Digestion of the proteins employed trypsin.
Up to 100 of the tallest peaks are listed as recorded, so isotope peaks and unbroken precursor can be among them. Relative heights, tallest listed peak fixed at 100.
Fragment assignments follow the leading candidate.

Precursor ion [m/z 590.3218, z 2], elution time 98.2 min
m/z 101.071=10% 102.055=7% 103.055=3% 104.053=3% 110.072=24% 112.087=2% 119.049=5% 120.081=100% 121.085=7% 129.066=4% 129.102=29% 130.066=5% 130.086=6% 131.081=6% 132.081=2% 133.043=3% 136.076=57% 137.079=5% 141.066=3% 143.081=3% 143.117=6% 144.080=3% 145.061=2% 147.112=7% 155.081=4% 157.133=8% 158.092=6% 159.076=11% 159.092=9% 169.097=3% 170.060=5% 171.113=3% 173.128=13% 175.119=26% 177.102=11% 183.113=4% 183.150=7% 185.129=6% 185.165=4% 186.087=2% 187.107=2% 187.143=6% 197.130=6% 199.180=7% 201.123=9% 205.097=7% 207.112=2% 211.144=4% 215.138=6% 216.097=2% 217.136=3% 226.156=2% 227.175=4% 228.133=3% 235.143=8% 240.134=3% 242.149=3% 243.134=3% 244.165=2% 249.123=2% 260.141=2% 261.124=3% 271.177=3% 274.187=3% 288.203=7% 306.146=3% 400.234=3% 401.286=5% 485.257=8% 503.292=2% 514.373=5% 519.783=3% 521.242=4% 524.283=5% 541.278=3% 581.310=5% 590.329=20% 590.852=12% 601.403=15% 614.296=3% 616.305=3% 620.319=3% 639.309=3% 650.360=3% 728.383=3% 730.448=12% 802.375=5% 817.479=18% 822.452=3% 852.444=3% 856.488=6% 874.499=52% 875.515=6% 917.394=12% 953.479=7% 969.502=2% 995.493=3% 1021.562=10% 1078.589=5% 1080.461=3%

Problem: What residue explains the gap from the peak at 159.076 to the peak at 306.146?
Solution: The distance between the peaks is 147.070, which fits the residue mass of phenylalanine (F), 147.068.

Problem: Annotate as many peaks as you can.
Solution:
- y(1), 175.119
- y(2), 288.203
- y(3), 401.286
- y(4), 514.373
- y(5), 601.403
- y(6), 730.448
- y(7), 817.479
- y(8), 874.499
- y(9), 1021.562
- y(10), 1078.589
- b(2), 159.076
- b(3), 306.146
- y(1)-NH3, 158.092
- y(2)-NH3, 271.177
- y(7)-H2O++, 400.234
- y(8)-H2O, 856.488
- b(2)-H2O, 141.066
- a(2), 131.081
- prec-H2O++, 581.310
- imm(E), 102.055
- imm(R-NH3), 112.087
- imm(F), 120.081
- imm(F) isotope, 121.085

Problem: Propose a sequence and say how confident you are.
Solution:
* TGFGSESLLLR	secure

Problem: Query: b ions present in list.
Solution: b2 and b3.

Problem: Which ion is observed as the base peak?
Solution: m/z 120.081 is assigned as imm(F), that is, the immonium ion of phenylalanine.

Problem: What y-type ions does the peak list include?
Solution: y1, y2, y3, y4, y5, y6, y7, y8, y9 and y10.

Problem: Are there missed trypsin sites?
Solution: No missed sites.